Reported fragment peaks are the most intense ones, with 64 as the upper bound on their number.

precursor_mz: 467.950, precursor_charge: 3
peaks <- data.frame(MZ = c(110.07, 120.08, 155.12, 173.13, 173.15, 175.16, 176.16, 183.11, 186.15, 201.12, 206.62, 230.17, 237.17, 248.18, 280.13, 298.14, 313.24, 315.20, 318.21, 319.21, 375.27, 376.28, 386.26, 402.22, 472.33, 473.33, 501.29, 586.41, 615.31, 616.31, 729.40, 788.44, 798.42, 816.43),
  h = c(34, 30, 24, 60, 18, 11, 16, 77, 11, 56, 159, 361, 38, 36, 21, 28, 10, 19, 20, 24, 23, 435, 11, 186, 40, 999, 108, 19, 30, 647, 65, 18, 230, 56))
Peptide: [+229.1629]-GDVDISLPK[+229.1629] - probable, 85%
Modifications: a TMT 6/10/11-plex tag on the N-terminus and a TMT 6/10/11-plex tag on K9 | Elemental formula: C57[13C]8H110N12[15N]2O19 | Share of listed intensity explained: 86% | Precursor neutral mass: 1400.828 Da
Marked peaks:
- int(IS-CO), 173.13
- int(IS-H2O), 183.11
- int(IS), 201.12
- whole tag, 230.17
- y2++, 237.17
- y1, 376.28
- b2, 402.22
- y2, 473.33
- b3, 501.29
- y3, 586.41
- b4, 616.31
- b5, 729.40
- a6, 788.44
- b6-H2O, 798.42
- b6, 816.43

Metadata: The sample analysed here came from Homo sapiens. Recorded for this sample: strain: MCF-7; material: cells; mixed conditions: estrogen; estrogen plus rapamycin. Which instrument? Q Exactive.